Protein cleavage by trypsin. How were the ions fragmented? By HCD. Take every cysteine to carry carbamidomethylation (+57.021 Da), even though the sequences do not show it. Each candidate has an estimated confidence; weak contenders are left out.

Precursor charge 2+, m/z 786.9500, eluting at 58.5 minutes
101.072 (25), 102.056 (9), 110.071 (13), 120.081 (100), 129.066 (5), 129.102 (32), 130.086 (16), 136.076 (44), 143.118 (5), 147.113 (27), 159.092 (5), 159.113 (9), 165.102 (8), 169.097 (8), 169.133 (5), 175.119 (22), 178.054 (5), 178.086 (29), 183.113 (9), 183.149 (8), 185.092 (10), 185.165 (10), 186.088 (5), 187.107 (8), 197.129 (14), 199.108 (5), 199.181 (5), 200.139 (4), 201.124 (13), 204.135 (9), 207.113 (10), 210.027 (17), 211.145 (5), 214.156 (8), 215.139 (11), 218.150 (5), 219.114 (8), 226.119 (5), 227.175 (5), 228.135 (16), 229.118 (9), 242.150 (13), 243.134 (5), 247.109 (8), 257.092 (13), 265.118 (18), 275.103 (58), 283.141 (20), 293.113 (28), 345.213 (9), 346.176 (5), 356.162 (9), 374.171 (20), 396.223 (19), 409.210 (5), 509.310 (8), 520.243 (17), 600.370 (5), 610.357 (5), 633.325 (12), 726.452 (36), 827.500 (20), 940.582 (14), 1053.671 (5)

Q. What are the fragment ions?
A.
y1 +K	147.11
y2 +A	218.15
y7	726.45
y8 +T	827.50
y9 +L	940.58
y10 +L	1053.67
b2 +(ac)-YS	293.11
b4 +VQ	520.24
b5 +L	633.33
y1-H2O	129.10
y1-NH3	130.09
y2-H2O	200.14
y2-NH3	201.12
b2-H2O	275.10
b3-H2O	374.17
a1	178.09
a2	265.12
internal PAN	283.14
internal PANL	396.22
internal PANLL	509.31
imm Q	101.07
imm Y	136.08

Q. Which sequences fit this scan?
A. (ac)-YSVQLLTPANLLAK
How sure: almost certain, 99%

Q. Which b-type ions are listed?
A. b2, b4 and b5.

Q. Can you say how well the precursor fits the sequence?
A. Theoretical m/z 786.9534; mass error -4.4 ppm.

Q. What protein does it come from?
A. RuvB-like 1 (RUVBL1, Q9Y265), residues 405 to 418.